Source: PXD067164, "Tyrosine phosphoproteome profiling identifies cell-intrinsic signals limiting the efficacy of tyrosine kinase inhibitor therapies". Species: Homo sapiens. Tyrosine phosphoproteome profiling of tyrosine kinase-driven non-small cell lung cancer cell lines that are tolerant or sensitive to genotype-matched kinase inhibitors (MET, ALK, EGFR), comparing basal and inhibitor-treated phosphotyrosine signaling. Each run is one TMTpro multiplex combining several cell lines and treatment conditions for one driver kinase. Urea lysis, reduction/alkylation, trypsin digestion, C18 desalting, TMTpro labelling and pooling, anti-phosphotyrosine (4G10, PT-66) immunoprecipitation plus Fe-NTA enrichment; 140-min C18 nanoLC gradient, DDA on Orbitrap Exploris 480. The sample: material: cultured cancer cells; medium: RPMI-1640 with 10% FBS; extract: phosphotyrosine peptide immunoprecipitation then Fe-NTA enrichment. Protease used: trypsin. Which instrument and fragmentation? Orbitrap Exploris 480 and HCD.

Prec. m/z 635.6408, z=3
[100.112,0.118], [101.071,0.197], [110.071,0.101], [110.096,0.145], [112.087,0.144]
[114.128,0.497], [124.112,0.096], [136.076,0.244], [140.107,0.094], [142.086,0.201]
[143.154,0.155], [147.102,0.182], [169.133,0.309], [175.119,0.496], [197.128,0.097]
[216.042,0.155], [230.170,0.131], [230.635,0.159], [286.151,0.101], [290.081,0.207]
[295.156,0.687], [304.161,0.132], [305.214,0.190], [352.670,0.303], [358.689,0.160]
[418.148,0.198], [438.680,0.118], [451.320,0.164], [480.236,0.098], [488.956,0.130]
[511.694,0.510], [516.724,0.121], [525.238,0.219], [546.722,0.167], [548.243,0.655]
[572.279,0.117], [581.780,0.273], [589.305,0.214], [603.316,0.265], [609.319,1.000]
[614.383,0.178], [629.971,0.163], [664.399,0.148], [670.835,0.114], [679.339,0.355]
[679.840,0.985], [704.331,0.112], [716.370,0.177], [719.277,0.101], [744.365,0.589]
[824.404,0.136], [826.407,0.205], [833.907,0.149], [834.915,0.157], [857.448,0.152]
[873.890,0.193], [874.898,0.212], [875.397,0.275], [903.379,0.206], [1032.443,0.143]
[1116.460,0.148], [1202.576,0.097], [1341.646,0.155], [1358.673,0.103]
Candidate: [TMTpro]-Y[Phospho]PVIQTDDERER (confidence 99%)
Modifications: a TMTpro tag on the N-terminus and phosphorylation on Y1 | Molecular formula: C72[13C]7H127N20[15N]2O30P | Mass error: +0.2 ppm | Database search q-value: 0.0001 | From protein: MARVEL domain-containing protein 2 (MARVELD2, Q8N4S9) | Residues the ladder does not order: P2-V3, Q5-D7
Identified fragments: 101.071 imm. Q, 112.087 imm. R-17, 136.076 imm. Y, 175.119 y1, 216.042 imm. Y(ph), 230.635 y3^2, 286.151 y2-18, 295.156 y4^2, 304.161 y2, 305.214 intact tag, 352.670 y5^2, 548.243 b1, 572.279 y4-17, 589.305 y4, 679.339 y11^2, 704.331 y5, 716.370 a3, 744.365 b3, 857.448 b4, 903.379 y7-17